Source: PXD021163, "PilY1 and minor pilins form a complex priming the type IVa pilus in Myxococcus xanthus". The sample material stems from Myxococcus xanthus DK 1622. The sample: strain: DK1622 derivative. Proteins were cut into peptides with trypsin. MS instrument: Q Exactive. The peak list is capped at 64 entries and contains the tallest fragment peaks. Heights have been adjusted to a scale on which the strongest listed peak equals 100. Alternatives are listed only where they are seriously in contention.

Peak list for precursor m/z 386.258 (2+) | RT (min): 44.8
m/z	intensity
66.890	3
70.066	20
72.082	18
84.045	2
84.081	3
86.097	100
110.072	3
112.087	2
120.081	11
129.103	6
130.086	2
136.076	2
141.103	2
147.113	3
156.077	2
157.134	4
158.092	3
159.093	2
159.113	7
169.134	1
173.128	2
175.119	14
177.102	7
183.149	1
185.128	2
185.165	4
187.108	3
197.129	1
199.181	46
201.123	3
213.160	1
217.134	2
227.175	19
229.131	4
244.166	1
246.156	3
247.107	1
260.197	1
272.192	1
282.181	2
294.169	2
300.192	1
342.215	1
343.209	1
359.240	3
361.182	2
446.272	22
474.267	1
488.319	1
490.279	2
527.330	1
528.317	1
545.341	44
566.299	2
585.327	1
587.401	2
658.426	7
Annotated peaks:
86.097  L/I immonium
199.181  a2
545.341  y5
446.272  y4
227.175  b2
72.082  V immonium
175.119  y1
658.426  y6
159.113  VS-CO internal
229.131  y2-NH3
185.165  LV-CO internal
157.134  IA-CO internal
359.240  y3
201.123  SI internal
187.108  VS internal
158.092  y1-NH3
246.156  y2
282.181  LVS-H2O internal
112.087  R-NH3 immonium
185.128  IA internal
173.128  SI-CO internal
527.330  y5-H2O
213.160  LV internal
300.192  LVS internal
528.317  y5-NH3
342.215  y3-NH3
Rank 1: LLVSIAR (near certain, 99%)
PTMs: none; Chemical formula: C35H66N10O9; Matched intensity: 78%; From protein: Tat (Twin-arginine translocation) pathway signal sequence domain protein (MXAN_5487, Q1D143); Species: Myxococcus xanthus; Observed mass: 770.501 Da; Order not fixed by the main ion series: none